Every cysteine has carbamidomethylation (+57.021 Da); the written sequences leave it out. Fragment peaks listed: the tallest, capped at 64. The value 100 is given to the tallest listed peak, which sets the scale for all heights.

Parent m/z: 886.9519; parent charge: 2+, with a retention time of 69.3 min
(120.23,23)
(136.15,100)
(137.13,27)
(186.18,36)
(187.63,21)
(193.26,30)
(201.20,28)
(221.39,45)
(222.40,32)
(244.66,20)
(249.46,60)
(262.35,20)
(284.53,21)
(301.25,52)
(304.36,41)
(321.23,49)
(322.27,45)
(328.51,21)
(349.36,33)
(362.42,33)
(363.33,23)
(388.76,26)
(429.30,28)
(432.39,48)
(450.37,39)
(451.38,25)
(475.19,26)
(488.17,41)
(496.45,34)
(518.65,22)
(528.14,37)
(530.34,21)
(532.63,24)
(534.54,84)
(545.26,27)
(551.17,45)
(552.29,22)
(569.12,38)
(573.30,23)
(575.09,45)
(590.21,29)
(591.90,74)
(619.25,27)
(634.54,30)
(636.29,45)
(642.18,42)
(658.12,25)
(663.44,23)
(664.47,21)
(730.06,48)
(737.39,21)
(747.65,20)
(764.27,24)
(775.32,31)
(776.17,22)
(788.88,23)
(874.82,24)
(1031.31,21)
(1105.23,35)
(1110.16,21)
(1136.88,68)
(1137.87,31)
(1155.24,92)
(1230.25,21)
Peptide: VPPASPSSHSLAPPSGER (65%)
Precursor neutral mass: 1771.889 Da
Annotated peaks:
- y2, 304.36
- y5, 545.26
- y11++, 569.12
- b7, 636.29
- y6, 642.18
- b14++, 663.44
- y16++, 788.88

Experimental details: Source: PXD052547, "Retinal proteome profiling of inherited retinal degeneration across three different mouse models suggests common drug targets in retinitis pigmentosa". Origin (species): Mus musculus. Recorded for this sample: material: retina; genotype: RhoP23H/WT heterozygous; health: retinitis pigmentosa model (autosomal dominant). Proteins were digested with trypsin. The fragmentation method was HCD, and the measurements were made on Orbitrap Fusion Lumos. Fragment tolerance: 0.5 m/z.